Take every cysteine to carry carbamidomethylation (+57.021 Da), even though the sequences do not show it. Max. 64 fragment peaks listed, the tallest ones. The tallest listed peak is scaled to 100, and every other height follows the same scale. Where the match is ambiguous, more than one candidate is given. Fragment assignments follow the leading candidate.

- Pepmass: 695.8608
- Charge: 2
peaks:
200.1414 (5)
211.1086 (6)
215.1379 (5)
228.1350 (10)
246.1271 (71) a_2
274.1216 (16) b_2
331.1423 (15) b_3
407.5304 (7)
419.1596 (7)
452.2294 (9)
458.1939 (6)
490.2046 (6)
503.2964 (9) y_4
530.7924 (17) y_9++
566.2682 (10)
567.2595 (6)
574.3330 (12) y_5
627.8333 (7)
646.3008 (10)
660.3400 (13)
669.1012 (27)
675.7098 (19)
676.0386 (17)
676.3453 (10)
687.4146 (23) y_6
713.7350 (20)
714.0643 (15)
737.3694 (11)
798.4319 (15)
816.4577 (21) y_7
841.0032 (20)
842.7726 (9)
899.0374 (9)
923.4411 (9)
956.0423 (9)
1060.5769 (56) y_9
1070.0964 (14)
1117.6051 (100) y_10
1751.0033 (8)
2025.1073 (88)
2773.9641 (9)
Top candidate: CLGPFELASQLR
Confidence: firm
Molecular formula: C61H99N17O18S | Precursor error: -0.3 ppm | Bonds covered: 6 of 11 | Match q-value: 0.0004 | Source protein: 2-heptyl-4(1H)-quinolone synthase subunit PqsB (pqsB, Q9I4X2) | Protein positions: 237-248 | Species: Pseudomonas aeruginosa | Measured neutral mass: 1389.707 Da | Stretches of unproven order: C1-L2, P4-F5, S9-R12

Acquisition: The sample is from Pseudomonas aeruginosa BWHPSA046. The sample: strain: PAO1; material: total cell lysate; extract: streptavidin enrichment of desthiobiotin-clicked proteins. Proteins were proteolysed with trypsin. Measured on Q Exactive Plus. Peaks come from MaxQuant's processed lists, in which most multiply charged fragments are given as 1+.